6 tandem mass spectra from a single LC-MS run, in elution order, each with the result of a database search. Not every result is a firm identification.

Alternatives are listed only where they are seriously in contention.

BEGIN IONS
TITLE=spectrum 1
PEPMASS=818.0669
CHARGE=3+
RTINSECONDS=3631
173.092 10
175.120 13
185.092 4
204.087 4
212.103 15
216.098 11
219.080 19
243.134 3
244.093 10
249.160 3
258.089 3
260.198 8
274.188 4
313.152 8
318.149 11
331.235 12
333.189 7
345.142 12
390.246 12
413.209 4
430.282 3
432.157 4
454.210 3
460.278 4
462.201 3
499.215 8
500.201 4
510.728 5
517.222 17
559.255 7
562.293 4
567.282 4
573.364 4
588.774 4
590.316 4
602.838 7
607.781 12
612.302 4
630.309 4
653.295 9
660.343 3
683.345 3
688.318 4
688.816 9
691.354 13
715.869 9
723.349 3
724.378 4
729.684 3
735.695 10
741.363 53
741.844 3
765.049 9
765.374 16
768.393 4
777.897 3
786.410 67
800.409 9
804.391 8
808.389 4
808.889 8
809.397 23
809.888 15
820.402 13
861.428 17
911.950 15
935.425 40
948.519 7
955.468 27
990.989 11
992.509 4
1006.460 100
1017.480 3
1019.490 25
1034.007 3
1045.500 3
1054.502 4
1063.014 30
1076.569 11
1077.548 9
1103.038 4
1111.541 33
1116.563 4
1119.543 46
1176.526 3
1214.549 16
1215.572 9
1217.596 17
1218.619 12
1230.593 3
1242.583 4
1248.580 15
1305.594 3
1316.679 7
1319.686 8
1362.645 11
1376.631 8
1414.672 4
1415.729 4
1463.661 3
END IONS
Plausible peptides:
1. GTAPSGASTGEFEALELRDGDKSR picked at isotope +1, 99%
Fragment annotation: y21 3+ 741.36; y21 2+ 1111.54; y20 2+ 1063.01; y17 2+ 955.47; y19 2+ 1019.49; y15 2+ 861.43; y16 2+ 911.95; b3-H2O 212.10; y1 175.12; y3 390.25; y18 2+ 990.99; int SGA 216.10; b15 1376.63; int APSG 313.15; y5 562.29; y13 2+ 768.39; y20-NH3 2+ 1054.50; y21-NH3 2+ 1103.04

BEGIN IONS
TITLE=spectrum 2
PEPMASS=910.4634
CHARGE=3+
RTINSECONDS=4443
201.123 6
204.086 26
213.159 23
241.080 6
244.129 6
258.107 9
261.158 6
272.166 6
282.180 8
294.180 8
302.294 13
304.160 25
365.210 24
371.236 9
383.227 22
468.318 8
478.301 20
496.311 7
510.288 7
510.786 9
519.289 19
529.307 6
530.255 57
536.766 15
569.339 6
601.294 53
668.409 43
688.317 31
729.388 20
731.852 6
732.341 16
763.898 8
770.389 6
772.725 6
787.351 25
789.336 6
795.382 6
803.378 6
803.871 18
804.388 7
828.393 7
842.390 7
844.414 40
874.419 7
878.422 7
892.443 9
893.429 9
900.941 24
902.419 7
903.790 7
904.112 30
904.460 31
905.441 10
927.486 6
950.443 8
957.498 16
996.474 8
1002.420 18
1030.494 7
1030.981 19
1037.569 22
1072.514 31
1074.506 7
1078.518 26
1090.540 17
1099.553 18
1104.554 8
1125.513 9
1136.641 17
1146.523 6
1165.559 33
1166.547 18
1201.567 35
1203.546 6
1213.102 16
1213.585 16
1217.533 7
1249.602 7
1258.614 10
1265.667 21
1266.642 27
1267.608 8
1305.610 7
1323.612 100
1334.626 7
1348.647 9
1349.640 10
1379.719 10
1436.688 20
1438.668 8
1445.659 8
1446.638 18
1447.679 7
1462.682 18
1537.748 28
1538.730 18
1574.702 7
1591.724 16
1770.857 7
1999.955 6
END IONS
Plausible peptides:
1. VLAERVPGNTVENFEDIDKAPEER picked at isotope +2, 99%
Fragment annotation: y4 530.26; y5 601.29; b6 668.41; y7 844.41; y10 1201.57; y9 1072.51; precursor-NH3 3+ 904.11; y13-H2O 2+ 787.35; y2 304.16; b2 213.16; b7 2+ 383.23; b10 1037.57; b12 1265.67; y6 729.39; b10 2+ 519.29; b20 2+ 1099.55; y12 1462.68; b11 1136.64; b20-H2O 2+ 1090.54; y21-H2O 2+ 1213.59; y8 957.50; y13 1591.72; y9 2+ 536.77; y11 13C 1349.64; b13 1379.72; b10-H2O 2+ 13C 510.79; y11 1348.65; y12-NH3 1445.66; b14 2+ 763.90; y18 2+ 1030.49; b16 1770.86; y13-NH3 1574.70; b10-H2O 2+ 510.29; precursor-H2O 3+ 903.79; y22-NH3 2+ 1249.60; y12 2+ 731.85; int DK 244.13; b5 569.34; int TV 201.12

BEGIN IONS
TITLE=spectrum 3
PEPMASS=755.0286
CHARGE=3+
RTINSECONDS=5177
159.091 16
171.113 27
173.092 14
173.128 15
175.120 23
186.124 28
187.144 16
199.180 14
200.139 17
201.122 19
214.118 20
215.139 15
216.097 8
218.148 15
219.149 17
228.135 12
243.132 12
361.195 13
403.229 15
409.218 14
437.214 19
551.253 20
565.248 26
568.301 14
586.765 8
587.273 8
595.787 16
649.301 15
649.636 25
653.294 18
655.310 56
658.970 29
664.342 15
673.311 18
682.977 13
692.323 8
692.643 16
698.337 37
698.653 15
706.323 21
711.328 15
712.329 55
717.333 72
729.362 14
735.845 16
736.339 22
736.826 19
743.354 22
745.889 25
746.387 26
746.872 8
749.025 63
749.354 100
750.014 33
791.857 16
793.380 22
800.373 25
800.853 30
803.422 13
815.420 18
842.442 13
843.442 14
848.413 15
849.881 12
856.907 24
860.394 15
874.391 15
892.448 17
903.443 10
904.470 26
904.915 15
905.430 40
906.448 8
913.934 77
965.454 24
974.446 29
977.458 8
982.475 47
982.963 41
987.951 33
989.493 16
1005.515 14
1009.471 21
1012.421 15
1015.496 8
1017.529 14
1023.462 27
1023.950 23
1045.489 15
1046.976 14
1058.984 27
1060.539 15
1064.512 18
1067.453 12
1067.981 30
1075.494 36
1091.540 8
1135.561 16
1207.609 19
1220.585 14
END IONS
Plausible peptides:
1. LGEHNIEVLEGNEQFINAAK plus a calcium ion in place of two protons (+37.947 Da), site not determined, 90%
Fragment annotation: precursor-NH3 3+ 749.35; y16 2+ 913.93; y19 3+ 717.33; precursor-H2O 3+ 749.03; y17 3+ 655.31; y17 2+ 982.48; y16-NH3 2+ 905.43; y19 2+ 1075.49; b17 2+ 987.95; b14 2+ 800.85; b2 171.11; b19 2+ 1058.98; b18 2+ 1023.46; y14 2+ 800.37; y15 2+ 856.91; b7 793.38; b5 551.25; b4 437.21; y2-NH3 201.12; b13 2+ 736.83; y2-H2O 200.14; b8 892.45; b14-H2O 2+ 791.86; y13 2+ 735.85; b15 2+ 874.39; y16-H2O 2+ 904.92; b6 664.34; y15-NH3 2+ 848.41; y2 218.15; y4 403.23; a4 409.22; y18 2+ 1046.98; y8-NH3 903.44; y10 1091.54; b10 2+ 586.77

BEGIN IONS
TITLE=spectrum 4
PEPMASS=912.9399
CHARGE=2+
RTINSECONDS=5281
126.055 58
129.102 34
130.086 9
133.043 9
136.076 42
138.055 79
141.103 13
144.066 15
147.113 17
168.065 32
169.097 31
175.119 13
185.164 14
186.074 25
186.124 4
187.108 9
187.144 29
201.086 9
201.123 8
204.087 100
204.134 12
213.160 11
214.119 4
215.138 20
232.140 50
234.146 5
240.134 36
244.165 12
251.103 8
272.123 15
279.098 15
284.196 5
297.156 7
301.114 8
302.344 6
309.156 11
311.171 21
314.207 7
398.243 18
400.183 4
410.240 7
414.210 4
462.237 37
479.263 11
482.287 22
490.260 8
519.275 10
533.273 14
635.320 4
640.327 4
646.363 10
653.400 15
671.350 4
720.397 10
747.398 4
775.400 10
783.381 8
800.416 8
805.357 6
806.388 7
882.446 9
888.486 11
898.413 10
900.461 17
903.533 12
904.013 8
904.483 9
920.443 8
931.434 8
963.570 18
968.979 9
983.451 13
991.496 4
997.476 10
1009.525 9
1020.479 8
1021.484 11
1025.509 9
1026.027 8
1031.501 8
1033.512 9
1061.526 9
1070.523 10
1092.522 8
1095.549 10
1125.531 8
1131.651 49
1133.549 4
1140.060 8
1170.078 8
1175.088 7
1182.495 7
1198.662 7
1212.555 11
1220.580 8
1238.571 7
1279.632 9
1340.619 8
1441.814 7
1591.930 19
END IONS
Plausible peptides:
1. IISAASC(+57.02)TTNC(+57.02)LAPM(+15.99)AK, 35%
2. anything else, 65%
Fragment annotation: y4 462.24; y1-H2O 129.10; y1 147.11; y5 533.27; y9 1021.48; y6 646.36; imm(C(cam)) 133.04; y1-NH3 130.09; y2-NH3 201.12; b3 314.21; y7 806.39

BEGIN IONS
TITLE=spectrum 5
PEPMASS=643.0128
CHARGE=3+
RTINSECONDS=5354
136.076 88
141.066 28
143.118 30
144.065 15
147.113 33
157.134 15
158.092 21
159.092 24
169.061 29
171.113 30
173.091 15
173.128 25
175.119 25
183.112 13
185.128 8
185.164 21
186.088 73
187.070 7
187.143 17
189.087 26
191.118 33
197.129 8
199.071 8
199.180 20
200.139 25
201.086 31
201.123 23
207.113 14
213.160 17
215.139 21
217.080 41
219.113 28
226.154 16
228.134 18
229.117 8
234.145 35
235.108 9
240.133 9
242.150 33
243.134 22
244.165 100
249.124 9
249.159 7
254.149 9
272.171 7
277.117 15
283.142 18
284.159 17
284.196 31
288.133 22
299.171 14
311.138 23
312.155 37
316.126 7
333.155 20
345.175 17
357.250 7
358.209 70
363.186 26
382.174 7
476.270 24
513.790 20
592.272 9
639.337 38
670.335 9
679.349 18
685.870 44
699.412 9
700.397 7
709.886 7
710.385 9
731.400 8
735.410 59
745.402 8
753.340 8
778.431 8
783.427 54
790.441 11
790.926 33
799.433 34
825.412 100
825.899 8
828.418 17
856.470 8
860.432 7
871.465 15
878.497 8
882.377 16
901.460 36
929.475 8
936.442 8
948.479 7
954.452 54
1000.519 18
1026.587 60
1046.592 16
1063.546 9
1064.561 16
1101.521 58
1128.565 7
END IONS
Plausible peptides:
1. DTIQVAC(+57.02)LPEKDSLLPK, 99%
Fragment annotation: y2 244.17; y9 1026.59; y13 2+ 735.41; y12 2+ 685.87; b2 217.08; b3-H2O 312.16; b8 901.46; y14 2+ 799.43; y1 147.11; y14-NH3 2+ 790.93; a2 189.09; y9 2+ 513.79; y2-H2O 226.15; int QVA 299.17; y14-H2O 2+ 790.44; b2-H2O 199.07; y3 357.25

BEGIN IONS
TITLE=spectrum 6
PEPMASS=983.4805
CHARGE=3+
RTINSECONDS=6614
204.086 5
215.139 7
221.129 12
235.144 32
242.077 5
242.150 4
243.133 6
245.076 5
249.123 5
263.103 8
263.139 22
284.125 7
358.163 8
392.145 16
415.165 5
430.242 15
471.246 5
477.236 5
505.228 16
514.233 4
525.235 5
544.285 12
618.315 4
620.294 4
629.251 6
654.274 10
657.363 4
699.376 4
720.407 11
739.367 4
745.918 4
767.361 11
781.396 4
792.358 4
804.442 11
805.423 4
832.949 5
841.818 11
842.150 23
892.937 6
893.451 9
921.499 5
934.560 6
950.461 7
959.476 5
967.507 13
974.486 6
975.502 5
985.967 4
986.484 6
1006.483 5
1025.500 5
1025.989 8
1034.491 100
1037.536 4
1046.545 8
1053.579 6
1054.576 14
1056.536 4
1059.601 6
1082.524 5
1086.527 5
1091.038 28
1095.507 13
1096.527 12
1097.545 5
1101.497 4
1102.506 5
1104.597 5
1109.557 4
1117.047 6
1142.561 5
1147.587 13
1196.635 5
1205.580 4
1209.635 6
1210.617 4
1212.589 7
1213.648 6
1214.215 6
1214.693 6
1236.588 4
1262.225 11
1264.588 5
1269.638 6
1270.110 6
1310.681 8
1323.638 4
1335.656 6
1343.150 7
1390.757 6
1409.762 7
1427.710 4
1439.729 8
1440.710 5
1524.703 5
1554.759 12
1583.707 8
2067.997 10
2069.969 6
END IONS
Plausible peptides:
1. YVFDEIIPADMVDENTKYFINPTGR picked at isotope +1, 99%
Fragment annotation: y18 2+ 1034.49; a2 235.14; y19 2+ 1091.04; b2 263.14; int FDE 392.15; int FDEI 505.23; y4 430.24; y8 967.51; y20 2+ 1147.59; y5 544.29; y13 1554.76; b6 767.36; y7 804.44; y18 2068.00; b5 654.27; y12 1439.73; y18-NH3 2+ 1025.99; int FD 263.10; int DEI 358.16; y11 1310.68; int PAD 284.13; y23 2+ 1343.15; int EI-CO 215.14; y16 2+ 950.46; y22 2+ 1269.64; y15 2+ 892.94; int EI 243.13; int DE 245.08; y10 1196.64; y19-NH3 2+ 1082.52; y18-H2O 2+ 1025.50; int PADM 415.17; b4 525.24; int DEII 471.25; b8-H2O 959.48; int PADMV 514.23; a6 739.37; y17 2+ 985.97; y6 657.36

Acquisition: Digestion of the proteins employed trypsin.